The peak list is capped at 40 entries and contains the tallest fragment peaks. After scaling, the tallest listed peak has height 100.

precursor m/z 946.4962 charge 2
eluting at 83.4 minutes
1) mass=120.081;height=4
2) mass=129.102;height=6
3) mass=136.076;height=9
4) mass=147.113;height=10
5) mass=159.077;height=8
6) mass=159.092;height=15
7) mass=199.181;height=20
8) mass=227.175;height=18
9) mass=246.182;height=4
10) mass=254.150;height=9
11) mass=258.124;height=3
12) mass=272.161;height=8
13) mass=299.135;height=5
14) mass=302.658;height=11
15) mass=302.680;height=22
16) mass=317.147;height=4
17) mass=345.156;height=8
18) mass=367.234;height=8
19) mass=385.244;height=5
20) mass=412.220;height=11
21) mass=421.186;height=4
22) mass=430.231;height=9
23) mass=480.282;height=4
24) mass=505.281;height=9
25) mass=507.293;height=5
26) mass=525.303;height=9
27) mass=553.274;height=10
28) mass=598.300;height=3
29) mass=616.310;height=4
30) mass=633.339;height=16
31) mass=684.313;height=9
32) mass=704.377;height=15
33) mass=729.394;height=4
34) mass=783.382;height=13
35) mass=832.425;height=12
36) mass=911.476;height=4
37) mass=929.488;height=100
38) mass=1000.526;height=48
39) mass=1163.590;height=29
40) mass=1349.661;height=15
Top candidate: LLGTSAWYAPGAAGAQMVK
How sure: very high
Formula: C86H134N22O24S; Share of listed intensity explained: 76%; Neutral mass: 1890.978 Da
Peak labels:
y1 147.113
y2 246.182
y4 505.281
y6 633.339
y7 704.377
y10 929.488
y11 1000.526
y12 1163.590
y13 1349.661
b2 227.175
b4 385.244
b7 729.394
y1-H2O 129.102
y6-NH3 616.310
b4-H2O 367.234
b6-H2O 525.303
a2 199.181
internal GT 159.077
internal LGT-H2O 254.150
internal AW 258.124
internal LGT 272.161
internal GTSA 317.147
internal SAW 345.156
internal AWY 421.186
imm(Y) 136.076
imm(W) 159.092

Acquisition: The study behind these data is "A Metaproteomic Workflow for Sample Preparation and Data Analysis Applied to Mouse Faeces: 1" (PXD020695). Conditions of this sample: organism: mouse gut metagenome; material: faeces. Cleavage enzyme: trypsin. Spectra were recorded on Q Exactive HF using HCD fragmentation.